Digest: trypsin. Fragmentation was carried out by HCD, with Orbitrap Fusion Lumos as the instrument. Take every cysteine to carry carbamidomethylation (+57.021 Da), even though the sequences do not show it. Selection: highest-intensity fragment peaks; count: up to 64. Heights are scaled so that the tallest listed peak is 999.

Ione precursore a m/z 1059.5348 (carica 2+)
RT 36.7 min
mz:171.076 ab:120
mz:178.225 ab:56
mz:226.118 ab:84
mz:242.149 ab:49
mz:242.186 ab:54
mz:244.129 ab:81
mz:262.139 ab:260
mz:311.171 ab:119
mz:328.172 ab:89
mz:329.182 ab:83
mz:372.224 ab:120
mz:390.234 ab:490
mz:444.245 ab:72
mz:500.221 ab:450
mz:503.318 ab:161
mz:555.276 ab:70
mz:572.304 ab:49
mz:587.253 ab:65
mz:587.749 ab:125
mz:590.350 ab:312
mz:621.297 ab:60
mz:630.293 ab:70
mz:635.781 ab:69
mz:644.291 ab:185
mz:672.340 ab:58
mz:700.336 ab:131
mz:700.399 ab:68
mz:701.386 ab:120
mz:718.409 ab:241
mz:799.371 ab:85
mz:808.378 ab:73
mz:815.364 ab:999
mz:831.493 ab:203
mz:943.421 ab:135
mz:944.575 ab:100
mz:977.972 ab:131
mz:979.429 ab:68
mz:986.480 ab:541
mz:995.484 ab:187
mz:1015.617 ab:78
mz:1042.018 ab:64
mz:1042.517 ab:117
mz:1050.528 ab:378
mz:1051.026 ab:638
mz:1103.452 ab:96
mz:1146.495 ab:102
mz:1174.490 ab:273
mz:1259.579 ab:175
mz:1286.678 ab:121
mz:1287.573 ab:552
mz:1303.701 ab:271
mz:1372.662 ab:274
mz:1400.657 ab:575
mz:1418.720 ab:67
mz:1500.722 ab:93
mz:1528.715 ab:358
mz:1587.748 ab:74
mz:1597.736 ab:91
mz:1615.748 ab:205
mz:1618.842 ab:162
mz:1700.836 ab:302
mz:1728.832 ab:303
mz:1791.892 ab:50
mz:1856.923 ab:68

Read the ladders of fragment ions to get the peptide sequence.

For the precursor at m/z 1059.5348 in charge state 2+, the neutral mass is 2117.055 Da.

Here is the y series, read from the C-terminus and starting from water plus a proton (19.018):
y2 262.139: +243.121 = a gap that may be D + K, or R + S (this step gives no order)
y3 390.234: +128.095 = K
y4 503.318: +113.084 = L/I
y5 590.350: +87.032 = S
y6 718.409: +128.059 = Q
y7 831.493: +113.084 = L/I
y8 944.575: +113.082 = L/I
y9 1015.617: +71.042 = A
y11 1303.701: +288.084 = a gap that may be C(+57.02) + Q (this step gives no order)
y12 1418.720: +115.019 = D
y14 1618.842: +200.122 = a gap that may be L/I + S, or T + V (this step gives no order)
Gap between the last y ion and the whole peptide (MH+): 499.22 = a stretch of undetermined residues

The b series is read from the N-terminus and starts from a proton (1.007):
b(n) 328.172: +327.165 = a stretch of undetermined residues
b(n) 500.221: +172.049 = a gap that may be D + G (this step gives no order)
b(n) 587.253: +87.032 = S
b(n) 700.336: +113.083 = L/I
b(n) 815.364: +115.028 = D
b(n) 943.421: +128.057 = Q
b(n) 1103.452: +160.031 = C(+57.02)
b(n) 1174.490: +71.038 = A
b(n) 1287.573: +113.083 = L/I
b(n) 1400.657: +113.084 = L/I
b(n) 1528.715: +128.058 = Q
b(n) 1615.748: +87.033 = S
b(n) 1728.832: +113.084 = L/I
b(n) 1856.923: +128.091 = K
Difference between MH+ less water and the last b ion: 243.13 = a gap that may be D + K, or R + S (this step gives no order)

Sequence with mass gaps: (327.165 Da)(172.049 Da)SLDQCALLQSLK(243.121 Da). L stands for leucine or isoleucine, which have the same mass.

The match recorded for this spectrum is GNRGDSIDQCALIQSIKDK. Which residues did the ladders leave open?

- GNR: calculated 327.166, observed 327.165
- GD: calculated 172.048, observed 172.049
- DK: calculated 243.122, observed 243.121
Total: 2117.054 Da calculated, 2117.055 Da from the precursor.

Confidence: firm
Peaks accounted for:
ion	m/z
y2+	262.139
y3+	390.234
y4+	503.318
y5+	590.350
y6+	718.409
y7+	831.493
y8+	944.575
y9+	1015.617
y11+	1303.701
y12+	1418.720
y14+	1618.842
b3+	328.172
b5+	500.221
b6+	587.253
b7+	700.336
b8+	815.364
b9+	943.421
b10+	1103.452
b11+	1174.490
b11++	587.749
b12+	1287.573
b12++	644.291
b13+	1400.657
b14+	1528.715
b15+	1615.748
b15++	808.378
b16+	1728.832
b17+	1856.923
b18++	986.480
y2-H2O+	244.129
y3-H2O+	372.224
y6-H2O+	700.399
y6-NH3+	701.386
y11-NH3+	1286.678
b12-NH3++	635.781
b15-H2O+	1597.736
b15-H2O++	799.371
b18-NH3++	977.972
a7+	672.340
a11+	1146.495
a12+	1259.579
a13+	1372.662
a14+	1500.722
a15+	1587.748
a16+	1700.836
parent-H2O++	1050.528
parent-NH3++	1051.026
IQ internal	242.149
IK internal	242.186
IQS-H2O internal	311.171
IQS internal	329.182
SIKD internal	444.245